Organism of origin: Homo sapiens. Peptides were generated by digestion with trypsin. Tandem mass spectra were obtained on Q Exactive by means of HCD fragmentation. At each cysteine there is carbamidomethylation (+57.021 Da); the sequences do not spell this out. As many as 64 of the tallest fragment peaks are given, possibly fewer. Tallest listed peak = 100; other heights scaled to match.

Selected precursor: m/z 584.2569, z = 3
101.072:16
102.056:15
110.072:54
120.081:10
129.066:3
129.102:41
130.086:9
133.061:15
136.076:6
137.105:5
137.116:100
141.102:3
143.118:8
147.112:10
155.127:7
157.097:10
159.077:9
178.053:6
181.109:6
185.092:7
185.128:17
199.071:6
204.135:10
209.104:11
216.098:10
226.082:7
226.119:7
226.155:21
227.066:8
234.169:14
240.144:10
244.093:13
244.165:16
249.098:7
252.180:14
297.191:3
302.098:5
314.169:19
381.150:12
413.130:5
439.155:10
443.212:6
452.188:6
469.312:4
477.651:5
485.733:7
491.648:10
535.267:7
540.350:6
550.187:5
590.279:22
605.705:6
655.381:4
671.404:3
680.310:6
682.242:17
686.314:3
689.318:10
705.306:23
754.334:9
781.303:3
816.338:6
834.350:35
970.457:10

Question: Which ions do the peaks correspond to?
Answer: imm Q = 101.07 | imm E = 102.06 | imm H = 110.07 | imm F = 120.08 | y1+ = 185.13 | a2+ = 216.10 | b2-H2O+ = 226.08 | b2-NH3+ = 227.07 | b2+ = 244.09 | internal-ADD = 302.10 | y2+ = 314.17 | b3+ = 381.15 | internal-HADD = 439.16 | y3+ = 443.21 | b4+ = 452.19 | y7++ = 485.73 | y8++ = 535.27 | b5-NH3+ = 550.19 | y4+ = 590.28 | b6+ = 682.24 | y5+ = 705.31 | b7+ = 781.30 | y6-H2O+ = 816.34 | y6+ = 834.35 | y7+ = 970.46

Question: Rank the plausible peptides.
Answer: DQHADDVK(+8.01)EDFEER(+10.01)
Estimated probability: 99%

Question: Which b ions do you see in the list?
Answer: b2, b3, b4, b6 and b7.

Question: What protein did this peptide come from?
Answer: Lethal(3)malignant brain tumor-like protein 3 (L3MBTL3, Q96JM7), residues 630 to 643.